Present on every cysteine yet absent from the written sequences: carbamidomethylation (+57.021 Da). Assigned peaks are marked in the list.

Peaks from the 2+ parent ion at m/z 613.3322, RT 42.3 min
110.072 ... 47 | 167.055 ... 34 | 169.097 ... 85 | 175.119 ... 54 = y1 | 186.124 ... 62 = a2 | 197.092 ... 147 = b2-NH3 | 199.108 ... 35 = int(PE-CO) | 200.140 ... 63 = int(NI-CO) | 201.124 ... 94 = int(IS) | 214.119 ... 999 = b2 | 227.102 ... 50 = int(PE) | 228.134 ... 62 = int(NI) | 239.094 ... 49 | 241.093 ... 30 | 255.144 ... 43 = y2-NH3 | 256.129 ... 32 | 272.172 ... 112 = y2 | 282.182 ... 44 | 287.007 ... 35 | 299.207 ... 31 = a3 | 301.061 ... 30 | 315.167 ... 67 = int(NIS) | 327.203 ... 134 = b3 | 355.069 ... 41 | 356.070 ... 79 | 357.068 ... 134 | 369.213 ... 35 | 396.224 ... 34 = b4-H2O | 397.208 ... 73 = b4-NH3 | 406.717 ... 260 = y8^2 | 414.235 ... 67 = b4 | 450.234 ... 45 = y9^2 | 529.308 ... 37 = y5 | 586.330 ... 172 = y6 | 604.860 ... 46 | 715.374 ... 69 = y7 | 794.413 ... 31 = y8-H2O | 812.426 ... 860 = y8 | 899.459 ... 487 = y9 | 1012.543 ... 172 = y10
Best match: VNISPEGGTVPR
Probability correct: 0.99
Calculated mass: 1224.6463 Da
Share of listed intensity explained: 85%
Protein match: Uncharacterized protein (CHLRE_01g025400v5, A0A2K3E6E5)
Location: 4042-4053
Organism: Chlamydomonas reinhardtii
Order not shown by the fragments: V1-N2, G8-V10

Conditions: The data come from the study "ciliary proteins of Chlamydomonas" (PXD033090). Material from Chlamydomonas reinhardtii was analysed. Cilia isolated by pH shock deciliation and sucrose gradient; RIPA lysis, acetone precipitation, reduction/alkylation, trypsin digestion in SDC; nano-LC C18 (EASY-nLC1200) on Q Exactive HF-X, DDA top 20 HCD; label-free quantification. The sample: strain: 21gr (CC-1690, mt+); genotype: wild type; material: cilia. Proteolysis was carried out with trypsin. Precursor fragmentation: HCD.